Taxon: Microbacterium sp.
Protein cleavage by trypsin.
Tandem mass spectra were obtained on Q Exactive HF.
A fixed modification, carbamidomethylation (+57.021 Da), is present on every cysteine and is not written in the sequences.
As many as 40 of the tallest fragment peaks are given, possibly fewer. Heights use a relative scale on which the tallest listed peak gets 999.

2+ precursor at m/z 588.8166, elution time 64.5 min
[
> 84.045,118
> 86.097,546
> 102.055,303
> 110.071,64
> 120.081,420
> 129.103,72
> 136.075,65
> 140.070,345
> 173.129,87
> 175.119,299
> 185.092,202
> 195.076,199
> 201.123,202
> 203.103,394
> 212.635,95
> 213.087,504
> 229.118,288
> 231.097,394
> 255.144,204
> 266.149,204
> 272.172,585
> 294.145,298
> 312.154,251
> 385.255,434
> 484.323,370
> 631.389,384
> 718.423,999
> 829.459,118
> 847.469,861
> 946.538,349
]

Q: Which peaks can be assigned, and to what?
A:
ion	m/z
y1 +R	175.119
y2 +P	272.172
y3 +L	385.255
y4 +V	484.323
y5 +F	631.389
y6 +S	718.423
y7 +E	847.469
y8 +V	946.538
b2 +ET	231.097
y2-NH3	255.144
y7-H2O	829.459
b2-H2O	213.087
b3-H2O	312.154
a1	102.055
a2	203.103
internal-TV-CO	173.129
internal-TV	201.123
internal-VE	229.118
imm(E-H2O)	84.045
imm(L/I)	86.097
imm(F)	120.081

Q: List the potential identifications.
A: ETVESFVLPR (prob. 99%)

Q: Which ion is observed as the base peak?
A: m/z 718.423 is identified as y6, representing the last 6 residues (SFVLPR), charge 1+.

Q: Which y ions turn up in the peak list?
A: y1, y2, y3, y4, y5, y6, y7 and y8.

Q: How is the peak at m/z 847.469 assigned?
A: It is y7 at m/z 847.469: the last 7 residues (ESFVLPR), charge 1+.